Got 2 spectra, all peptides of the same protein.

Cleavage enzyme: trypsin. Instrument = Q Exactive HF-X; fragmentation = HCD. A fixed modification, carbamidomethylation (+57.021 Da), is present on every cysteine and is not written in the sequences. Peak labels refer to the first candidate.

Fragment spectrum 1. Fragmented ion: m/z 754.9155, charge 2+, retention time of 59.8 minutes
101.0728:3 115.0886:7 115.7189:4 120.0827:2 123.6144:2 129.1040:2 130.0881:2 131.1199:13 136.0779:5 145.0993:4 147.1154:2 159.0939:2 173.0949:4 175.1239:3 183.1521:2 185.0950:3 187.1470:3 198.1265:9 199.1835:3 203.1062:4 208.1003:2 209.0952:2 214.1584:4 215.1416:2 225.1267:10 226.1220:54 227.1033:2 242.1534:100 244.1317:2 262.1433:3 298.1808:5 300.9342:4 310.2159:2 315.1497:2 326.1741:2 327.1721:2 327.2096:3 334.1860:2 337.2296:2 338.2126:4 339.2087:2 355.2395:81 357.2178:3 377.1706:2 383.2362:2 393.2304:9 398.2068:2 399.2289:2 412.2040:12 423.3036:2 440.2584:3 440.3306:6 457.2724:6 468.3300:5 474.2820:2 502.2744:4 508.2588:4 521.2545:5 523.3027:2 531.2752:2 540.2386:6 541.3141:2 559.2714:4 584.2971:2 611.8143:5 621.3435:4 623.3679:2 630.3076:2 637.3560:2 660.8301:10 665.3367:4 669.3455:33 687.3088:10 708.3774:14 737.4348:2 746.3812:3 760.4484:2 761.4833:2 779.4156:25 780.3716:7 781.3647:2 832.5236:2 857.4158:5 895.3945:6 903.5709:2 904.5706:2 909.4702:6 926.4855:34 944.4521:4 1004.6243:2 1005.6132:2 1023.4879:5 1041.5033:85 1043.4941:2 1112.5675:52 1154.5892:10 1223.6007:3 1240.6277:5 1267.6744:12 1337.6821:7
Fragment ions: 101.07 (Imm-Q) | 120.08 (Imm-F) | 129.10 (y1-H2O) | 130.09 (y1-NH3) | 136.08 (Imm-Y) | 147.12 (y1) | 185.10 (internal-PS) | 214.16 (a2) | 225.13 (b2-NH3) | 242.15 (b2) | 244.13 (y2-H2O) | 262.14 (y2) | 298.18 (internal-IPS) | 337.23 (b3-H2O) | 338.21 (b3-NH3) | 355.24 (b3) | 377.17 (y3) | 502.27 (internal-PSGIF) | 521.25 (y9²⁺) | 540.24 (y4) | 665.34 (internal-PSGIFY) | 687.31 (y5) | 857.42 (y7) | 944.45 (y8) | 1023.49 (y9-H2O) | 1041.50 (y9) | 1154.59 (y10) | 1267.67 (y11)
Match: LQLIPSGIFYDDK
Chance of being right: 99%
Likely co-fragmented peptide: ATPQWFASIDAFR (2+), giving 173.09 (b2) | 393.23 (y3) | 398.21 (b4) | 508.26 (y4) | 621.34 (y5) | 708.38 (y6) | 779.42 (y7) | 926.49 (y8) | 1112.57 (y9) | 1240.63 (y10) | 1337.68 (y11)

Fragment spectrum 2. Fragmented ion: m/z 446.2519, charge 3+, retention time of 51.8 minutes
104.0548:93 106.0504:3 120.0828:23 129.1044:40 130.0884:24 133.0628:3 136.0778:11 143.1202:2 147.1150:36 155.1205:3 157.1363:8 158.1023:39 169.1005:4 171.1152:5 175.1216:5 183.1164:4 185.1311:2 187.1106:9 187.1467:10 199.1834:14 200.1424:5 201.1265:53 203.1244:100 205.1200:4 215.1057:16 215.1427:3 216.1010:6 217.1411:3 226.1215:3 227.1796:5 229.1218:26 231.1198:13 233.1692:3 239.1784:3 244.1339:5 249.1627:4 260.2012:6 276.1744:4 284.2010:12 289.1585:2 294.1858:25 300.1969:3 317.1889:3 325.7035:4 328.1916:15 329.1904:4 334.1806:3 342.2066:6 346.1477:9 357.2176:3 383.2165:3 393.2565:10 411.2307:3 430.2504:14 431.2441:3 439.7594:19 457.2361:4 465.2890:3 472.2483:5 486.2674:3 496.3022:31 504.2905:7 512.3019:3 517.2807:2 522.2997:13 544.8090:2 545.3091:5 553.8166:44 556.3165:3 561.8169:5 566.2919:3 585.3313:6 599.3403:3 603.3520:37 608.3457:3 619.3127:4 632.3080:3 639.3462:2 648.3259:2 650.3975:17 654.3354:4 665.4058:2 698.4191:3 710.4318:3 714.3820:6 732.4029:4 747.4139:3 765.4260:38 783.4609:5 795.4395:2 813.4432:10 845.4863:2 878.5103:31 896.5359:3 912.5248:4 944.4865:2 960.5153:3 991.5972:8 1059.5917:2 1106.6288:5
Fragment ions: 104.05 (Imm-M) | 120.08 (Imm-F) | 129.10 (y1-H2O) | 130.09 (y1-NH3) | 147.12 (y1) | 187.11 (internal-VD-CO) | 199.18 (internal-LL-CO) | 201.13 (internal-DL-CO) | 203.12 (a2) | 215.11 (internal-VD) | 227.18 (internal-LL) | 229.12 (internal-DL) | 231.12 (b2) | 244.13 (internal-DK) | 276.17 (y2-H2O) | 294.19 (y2) | 317.19 (y5-NH3²⁺) | 325.70 (y5²⁺) | 328.19 (internal-VDL) | 342.21 (internal-DLL) | 346.15 (b3) | 357.22 (internal-LDK) | 383.22 (y6²⁺) | 393.26 (y3) | 431.24 (y7-NH3²⁺) | 439.76 (y7²⁺) | 457.24 (internal-DLLD) | 472.25 (internal-DKEV) | 496.30 (y8²⁺) | 504.29 (y4-H2O) | 522.30 (y4) | 544.81 (y9-H2O²⁺) | 553.82 (y9²⁺) | 603.35 (y10²⁺) | 650.40 (y5) | 747.41 (y6-H2O) | 765.43 (y6) | 878.51 (y7) | 944.49 (b8) | 991.60 (y8) | 1106.63 (y9)
Match: MVDLLDKEVFK
Chance of being right: 99%

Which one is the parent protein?
Adenylosuccinate synthetase (purA, A0A1D2LGJ9, Brochothrix thermosphacta).

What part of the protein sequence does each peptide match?
LQLIPSGIFYDDK (52-64), MVDLLDKEVFK (147-157).

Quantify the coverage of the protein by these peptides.
6% of the sequence (24 out of 429 residues).